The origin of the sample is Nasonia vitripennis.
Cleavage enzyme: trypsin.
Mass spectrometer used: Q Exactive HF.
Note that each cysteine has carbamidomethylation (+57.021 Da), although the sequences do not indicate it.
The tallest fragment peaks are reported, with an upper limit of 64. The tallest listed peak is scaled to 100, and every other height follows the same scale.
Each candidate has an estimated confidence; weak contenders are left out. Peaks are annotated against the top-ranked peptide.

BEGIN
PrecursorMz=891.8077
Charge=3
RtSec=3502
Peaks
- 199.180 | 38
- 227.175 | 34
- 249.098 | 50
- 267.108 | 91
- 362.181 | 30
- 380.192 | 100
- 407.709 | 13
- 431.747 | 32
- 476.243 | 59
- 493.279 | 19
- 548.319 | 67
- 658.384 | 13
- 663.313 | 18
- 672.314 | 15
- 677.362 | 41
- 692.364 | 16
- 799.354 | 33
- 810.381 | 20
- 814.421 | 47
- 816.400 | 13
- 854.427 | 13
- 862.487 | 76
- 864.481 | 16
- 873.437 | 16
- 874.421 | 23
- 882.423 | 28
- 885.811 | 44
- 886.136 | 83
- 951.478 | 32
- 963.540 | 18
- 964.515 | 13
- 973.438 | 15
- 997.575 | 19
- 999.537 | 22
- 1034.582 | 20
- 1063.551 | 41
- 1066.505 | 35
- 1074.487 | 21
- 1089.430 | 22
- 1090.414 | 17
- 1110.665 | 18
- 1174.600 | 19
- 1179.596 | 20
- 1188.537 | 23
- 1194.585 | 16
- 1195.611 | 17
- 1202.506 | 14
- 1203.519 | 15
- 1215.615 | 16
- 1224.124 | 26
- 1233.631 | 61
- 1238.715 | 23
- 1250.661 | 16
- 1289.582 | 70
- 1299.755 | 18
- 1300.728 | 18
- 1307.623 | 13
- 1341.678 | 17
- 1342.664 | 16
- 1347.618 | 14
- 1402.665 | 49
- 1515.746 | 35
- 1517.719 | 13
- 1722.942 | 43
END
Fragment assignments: {"a2": 199.180, "b2": 227.175, "y6²⁺": 407.709, "y7²⁺": 476.243, "y4": 548.319, "y5": 677.362, "y6": 814.421, "precursor-H2O³⁺": 885.811, "precursor-NH3³⁺": 886.136, "y7": 951.478, "b9": 997.575, "b18²⁺": 1063.551, "y8": 1066.505, "b10": 1110.665, "y19²⁺": 1174.600, "y9": 1179.596, "y20-NH3²⁺": 1215.615, "y20²⁺": 1224.124, "b11": 1238.715, "b15": 1722.942}
Call: LLVSADREILQQQLDHHEPIYR (confidence 99%)
PTMs: none
Chemical formula: C118H189N35O36
Monoisotopic mass: 2672.4034 Da
Error: -0.8 ppm
Species: Nasonia vitripennis
Measured neutral mass: 2672.401 Da
Residues the ladder does not order: S4-I9, P19-R22